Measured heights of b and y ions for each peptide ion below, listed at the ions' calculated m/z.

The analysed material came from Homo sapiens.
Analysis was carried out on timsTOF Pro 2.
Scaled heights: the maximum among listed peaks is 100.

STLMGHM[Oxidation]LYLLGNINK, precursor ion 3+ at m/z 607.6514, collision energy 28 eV
302.171; 55 "b3"
329.698; 92 "y6^2"
374.240; 27 "y3"
386.240; 100 "y7^2"
387.667; 14 "b7^2"
488.283; 55 "y4"
545.304; 63 "y5"
582.283; 59 "b10^2"
658.388; 65 "y6"
760.392; 49 "y13^2"
771.472; 57 "y7"
774.327; 50 "b7"
816.934; 78 "y14^2"
887.411; 44 "b8"
934.536; 40 "y8"
1047.620; 15 "y9"
1050.475; 16 "b9"
1163.559; 46 "b10"
1447.707; 43 "b13"

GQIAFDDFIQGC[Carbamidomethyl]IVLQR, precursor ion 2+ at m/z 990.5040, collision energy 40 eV
370.208; 71 "b4"
416.262; 47 "y3"
515.330; 73 "y4"
747.331; 97 "b7"
788.445; 28 "y6"
845.466; 84 "y7"
894.399; 71 "b8"
973.525; 100 "y8"
1007.483; 48 "b9"
1086.609; 81 "y9"
1135.542; 98 "b10"
1192.563; 58 "b11"
1233.677; 48 "y10"
1610.800; 62 "y13"

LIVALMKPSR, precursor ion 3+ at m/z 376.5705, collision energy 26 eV
326.244; 30 "b3"
359.204; 24 "y3"
366.215; 56 "y6^2"
401.734; 56 "y7^2"
487.299; 70 "y4"
507.810; 44 "y9^2"
618.339; 100 "y5"
731.423; 29 "y6"
802.460; 50 "y7"
901.529; 46 "y8"